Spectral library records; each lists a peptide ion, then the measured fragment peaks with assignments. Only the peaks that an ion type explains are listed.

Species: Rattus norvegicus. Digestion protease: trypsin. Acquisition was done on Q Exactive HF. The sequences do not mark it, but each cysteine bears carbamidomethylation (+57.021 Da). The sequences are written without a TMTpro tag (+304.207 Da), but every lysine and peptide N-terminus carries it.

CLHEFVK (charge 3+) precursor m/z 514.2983
110.07 [1000] "imm H"
120.08 [52] "imm F"
239.11 [23] "internal-HE-CO"
249.10 [23] "internal-HE-H2O"
249.12 [34] "internal-EF-CO"
267.11 [51] "internal-HE"
277.12 [18] "internal-EF"
305.21 [61] "tag ion"
437.25 [50] "a1"
451.32 [447] "y1"
465.24 [490] "b1"
550.33 [166] "a2"
550.39 [308] "y2"
578.33 [729] "b2"
687.39 [727] "a3"
697.46 [347] "y3"
715.39 [604] "b3"
808.49 [44] "y4-H2O"
816.44 [149] "a4"
826.50 [217] "y4"
844.43 [566] "b4"
963.50 [76] "a5"
963.56 [80] "y5"
991.50 [173] "b5"
1090.57 [23] "b6"
1540.87 [49] "p"
P(correct): 99%